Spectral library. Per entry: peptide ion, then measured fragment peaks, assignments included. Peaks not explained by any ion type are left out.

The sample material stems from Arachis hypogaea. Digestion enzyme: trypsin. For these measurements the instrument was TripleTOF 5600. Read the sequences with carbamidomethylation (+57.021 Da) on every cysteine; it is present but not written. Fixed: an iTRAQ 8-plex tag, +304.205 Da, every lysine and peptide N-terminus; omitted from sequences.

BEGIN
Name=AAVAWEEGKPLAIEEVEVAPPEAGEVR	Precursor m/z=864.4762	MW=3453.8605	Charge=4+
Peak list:
175.120 (49) = y1+
259.091 (51) = int(EE)
305.215 (49) = cleaved tag
376.247 (95) = b1+
379.197 (86) = y7++
427.728 (64) = y8++
524.307 (61) = int(PLAIE)
531.297 (63) = y5+
581.261 (52) = int(PPEAGE)
617.388 (121) = b4+
757.377 (103) = y7+
803.464 (63) = b5+
836.434 (58) = y8-H2O+
854.442 (999) = y8+
925.467 (52) = y9+
973.073 (109) = b13++
1102.111 (121) = b15++
1153.595 (90) = y11+
1216.170 (98) = b17++
1550.878 (325) = b9+
END
Probability: 0.99